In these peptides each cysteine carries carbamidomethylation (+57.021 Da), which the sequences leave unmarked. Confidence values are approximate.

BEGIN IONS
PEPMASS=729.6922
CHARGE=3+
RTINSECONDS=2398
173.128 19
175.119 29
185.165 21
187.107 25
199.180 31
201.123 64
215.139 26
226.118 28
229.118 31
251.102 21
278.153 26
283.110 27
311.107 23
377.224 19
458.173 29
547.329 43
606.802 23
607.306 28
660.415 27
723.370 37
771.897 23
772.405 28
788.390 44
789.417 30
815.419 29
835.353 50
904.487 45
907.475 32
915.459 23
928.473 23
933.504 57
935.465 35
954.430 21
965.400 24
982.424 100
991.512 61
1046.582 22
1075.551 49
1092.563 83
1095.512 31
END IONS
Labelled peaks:
278.153	y2 +MK
377.224	y3 +V
547.329	y5 +GL
660.415	y6 +L
904.487	y8 +DE
991.512	y9 +S
1092.563	y10 +T
835.353	b8
982.424	b9 +F
1095.512	b10 +I
1075.551	y10-NH3
965.400	b9-NH3
954.430	a9
215.139	int IT
Ranking:
1. KFDTNGDGFITSDELGLVMK [0.90]
Mods: none
Elemental formula: C96H151N23O33S
Theoretical neutral mass: 2186.0565 Da
Error: -0.8 ppm
Intensity explained: 44%
Backbone bonds with an ion: 9 of 19
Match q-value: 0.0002
Observed mass: 2186.055 Da
Order taken from the database: K1-G8, D13-E14, G16-L17, M19-K20

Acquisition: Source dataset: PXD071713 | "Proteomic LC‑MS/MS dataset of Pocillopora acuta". Sample source (organism): Pocillopora acuta. Experimental condition: material: whole larvae (pool of 10); time: stage 4 settler. Digested with trypsin. Fragmentation was carried out by HCD, with Q Exactive HF as the instrument.